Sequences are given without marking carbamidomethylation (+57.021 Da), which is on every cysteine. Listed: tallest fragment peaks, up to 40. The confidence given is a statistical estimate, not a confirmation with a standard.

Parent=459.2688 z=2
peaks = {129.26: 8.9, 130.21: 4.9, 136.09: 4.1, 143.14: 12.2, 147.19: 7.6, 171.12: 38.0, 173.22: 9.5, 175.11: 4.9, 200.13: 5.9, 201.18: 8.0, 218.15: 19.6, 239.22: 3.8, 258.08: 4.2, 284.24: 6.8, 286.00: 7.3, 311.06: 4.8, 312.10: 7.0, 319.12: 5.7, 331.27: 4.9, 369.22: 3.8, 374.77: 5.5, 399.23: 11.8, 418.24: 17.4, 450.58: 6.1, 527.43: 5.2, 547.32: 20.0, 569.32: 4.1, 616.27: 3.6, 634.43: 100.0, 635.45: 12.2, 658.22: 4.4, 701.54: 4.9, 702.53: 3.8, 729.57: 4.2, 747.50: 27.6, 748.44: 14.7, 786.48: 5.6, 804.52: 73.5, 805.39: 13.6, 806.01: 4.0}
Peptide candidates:
1) LGLSESLAK (prob. 0.99)
Modified residues: none | Chemical formula: C40H72N10O14 | Explained intensity: 79% | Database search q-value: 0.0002 | Taxon: Methylorubrum extorquens | Observed mass: 916.523 Da | Stretches of unproven order: none
Fragment ions: 129.26 y1-H2O | 143.14 a2 | 147.19 y1 | 171.12 b2 | 200.13 y2-H2O | 201.18 y2-NH3 | 218.15 y2 | 284.24 b3 | 331.27 y3 | 418.24 y4 | 547.32 y5 | 569.32 b6-H2O | 616.27 y6-H2O | 634.43 y6 | 635.45 y6 iso1 | 747.50 y7 | 748.44 y7 iso1 | 786.48 y8-H2O | 804.52 y8 | 805.39 y8 iso1

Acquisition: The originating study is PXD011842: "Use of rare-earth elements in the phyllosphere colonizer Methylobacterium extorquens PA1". This sample is of Methylorubrum extorquens PA1 origin. Enzymatic digestion was performed using trypsin. The peptide ions were fragmented by HCD; the mass spectrometer was Orbitrap Fusion. Fragments were measured at unit resolution, so match them within 0.5 m/z.